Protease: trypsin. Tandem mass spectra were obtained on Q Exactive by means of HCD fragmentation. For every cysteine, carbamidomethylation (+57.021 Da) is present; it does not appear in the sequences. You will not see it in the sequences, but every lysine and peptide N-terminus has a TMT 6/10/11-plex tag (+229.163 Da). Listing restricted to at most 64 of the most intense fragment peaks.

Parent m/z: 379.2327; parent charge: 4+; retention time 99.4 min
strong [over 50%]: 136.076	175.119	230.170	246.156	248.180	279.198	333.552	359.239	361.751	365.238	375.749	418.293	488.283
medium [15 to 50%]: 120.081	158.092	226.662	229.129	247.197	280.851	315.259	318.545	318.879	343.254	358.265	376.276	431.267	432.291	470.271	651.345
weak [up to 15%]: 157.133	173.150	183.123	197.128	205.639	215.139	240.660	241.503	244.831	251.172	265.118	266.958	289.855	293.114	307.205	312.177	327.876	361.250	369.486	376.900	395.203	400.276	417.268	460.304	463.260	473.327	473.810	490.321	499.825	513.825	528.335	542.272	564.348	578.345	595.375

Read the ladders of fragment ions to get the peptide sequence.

Converting the precursor at m/z 379.2327 (4+) to neutral mass gives 1512.902 Da.

Reading from the C-terminal end, the y series starts at water plus a proton (19.018):
y1 175.119: +156.101 = R
y2 246.156: +71.037 = A
y3 359.239: +113.083 = L/I
y4 488.283: +129.044 = E
y5 651.345: +163.062 = Y
Last y ion to MH+: 862.56 = a stretch that the mass alone does not identify

That gives {862.56}YELAR; these steps do not settle the rest. I and L are not distinguished.

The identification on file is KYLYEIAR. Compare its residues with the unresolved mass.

The gap of 862.56 is [TMT6plex]-K[TMT6plex]YL, calculated 862.568.
The peptide's calculated mass is 1512.907 Da.

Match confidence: 99%
Assignments: Imm-Y 136.076, y1-NH3 158.092, y1 175.119, y2-NH3 229.129, tag ion 230.170, y2 246.156, y3 359.239, b2++ 375.749, b3++ 432.291, y4-H2O 470.271, y4 488.283, b4++ 513.825, b5++ 578.345, y5 651.345